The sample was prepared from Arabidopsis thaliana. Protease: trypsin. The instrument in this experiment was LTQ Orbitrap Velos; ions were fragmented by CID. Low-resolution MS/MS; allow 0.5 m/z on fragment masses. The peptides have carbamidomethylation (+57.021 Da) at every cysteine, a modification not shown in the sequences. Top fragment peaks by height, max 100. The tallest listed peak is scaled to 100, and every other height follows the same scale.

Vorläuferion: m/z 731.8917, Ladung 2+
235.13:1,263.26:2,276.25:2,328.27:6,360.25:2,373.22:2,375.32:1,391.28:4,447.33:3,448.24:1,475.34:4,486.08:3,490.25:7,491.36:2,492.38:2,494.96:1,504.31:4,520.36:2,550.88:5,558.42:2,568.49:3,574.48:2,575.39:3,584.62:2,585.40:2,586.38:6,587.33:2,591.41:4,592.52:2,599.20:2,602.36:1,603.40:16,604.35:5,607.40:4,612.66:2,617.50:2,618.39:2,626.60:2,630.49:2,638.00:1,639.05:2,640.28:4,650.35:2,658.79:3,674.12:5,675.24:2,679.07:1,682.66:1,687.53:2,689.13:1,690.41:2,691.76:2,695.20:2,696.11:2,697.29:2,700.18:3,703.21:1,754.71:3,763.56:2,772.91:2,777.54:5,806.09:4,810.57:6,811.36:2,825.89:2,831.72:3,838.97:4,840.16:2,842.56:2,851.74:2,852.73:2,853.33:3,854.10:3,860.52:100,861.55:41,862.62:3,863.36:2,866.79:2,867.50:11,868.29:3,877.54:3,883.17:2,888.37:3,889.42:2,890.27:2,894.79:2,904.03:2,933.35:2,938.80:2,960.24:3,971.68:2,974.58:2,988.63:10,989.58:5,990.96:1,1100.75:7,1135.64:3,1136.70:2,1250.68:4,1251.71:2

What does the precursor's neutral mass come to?
Applying (m/z − 1.00728) × 2 yields 1461.769 Da.

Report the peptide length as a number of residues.
Peptide length = 13 residues.

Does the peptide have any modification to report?
No modifications to list.

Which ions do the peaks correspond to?
y4 at 520.36 | y5 at 591.41 | y7 at 763.56 | y8 at 860.52 | y9 at 988.63 | y10 at 1135.64 | y10 2+ at 568.49 | y11 at 1250.68 | b3 at 328.27 | b4 at 475.34 | b5 at 603.40 | b5-H2O at 585.40 | b5-NH3 at 586.38 | a4 at 447.33 | a5 at 575.39 | b5-NH3 iso1 at 587.33 | y5 iso1 at 592.52 | b5 iso1 at 604.35 | y8 iso1 at 861.55 | y9 iso1 at 989.58 | y10 iso1 at 1136.70 | y11 iso1 at 1251.71

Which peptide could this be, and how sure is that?
VLDFQPGDAFVVR (99%)

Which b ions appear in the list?
b3, b4 and b5.

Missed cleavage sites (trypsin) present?
None.

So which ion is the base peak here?
The ion y8 accounts for m/z 860.52: the last 8 residues (PGDAFVVR), charge 1+.